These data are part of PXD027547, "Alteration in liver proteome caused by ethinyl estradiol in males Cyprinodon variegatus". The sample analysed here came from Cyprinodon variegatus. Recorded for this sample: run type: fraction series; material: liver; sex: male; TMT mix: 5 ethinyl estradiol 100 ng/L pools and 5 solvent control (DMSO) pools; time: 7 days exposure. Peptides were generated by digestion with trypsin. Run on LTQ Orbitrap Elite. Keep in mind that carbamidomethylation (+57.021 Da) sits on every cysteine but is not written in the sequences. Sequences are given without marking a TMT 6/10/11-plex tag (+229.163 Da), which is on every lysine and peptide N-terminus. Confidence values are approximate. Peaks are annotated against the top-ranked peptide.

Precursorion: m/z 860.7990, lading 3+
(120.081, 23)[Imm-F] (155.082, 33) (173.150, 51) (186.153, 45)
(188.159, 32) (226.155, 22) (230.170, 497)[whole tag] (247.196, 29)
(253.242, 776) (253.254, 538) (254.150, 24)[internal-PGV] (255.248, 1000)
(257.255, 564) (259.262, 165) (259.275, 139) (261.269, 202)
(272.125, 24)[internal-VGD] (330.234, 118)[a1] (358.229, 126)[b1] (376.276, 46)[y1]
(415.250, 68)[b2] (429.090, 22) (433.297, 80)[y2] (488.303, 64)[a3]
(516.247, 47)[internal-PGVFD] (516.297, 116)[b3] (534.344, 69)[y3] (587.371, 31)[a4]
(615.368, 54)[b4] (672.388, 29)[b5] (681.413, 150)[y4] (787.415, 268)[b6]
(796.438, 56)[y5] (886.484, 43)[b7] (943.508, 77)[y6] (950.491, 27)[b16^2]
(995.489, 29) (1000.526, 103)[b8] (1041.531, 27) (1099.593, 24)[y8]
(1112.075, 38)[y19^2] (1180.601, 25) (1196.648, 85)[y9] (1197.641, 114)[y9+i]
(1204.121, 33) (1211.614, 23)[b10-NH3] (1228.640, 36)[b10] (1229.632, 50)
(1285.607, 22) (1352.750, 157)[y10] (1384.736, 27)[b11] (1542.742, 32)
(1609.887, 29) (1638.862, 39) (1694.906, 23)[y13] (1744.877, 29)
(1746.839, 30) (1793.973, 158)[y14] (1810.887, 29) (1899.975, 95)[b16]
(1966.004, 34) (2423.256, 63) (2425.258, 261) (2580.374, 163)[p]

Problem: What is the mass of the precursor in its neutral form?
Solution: (m/z − 1.00728) × 3 = 2579.375 Da.

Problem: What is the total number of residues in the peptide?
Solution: It has 20 residues.

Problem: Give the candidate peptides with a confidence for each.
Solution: QGTVGDVNIDRPGVFDFTGK
Certainty: 0.99

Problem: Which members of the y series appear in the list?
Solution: y1, y2, y3, y4, y5, y6, y8, y9, y10, y13, y14 and y19.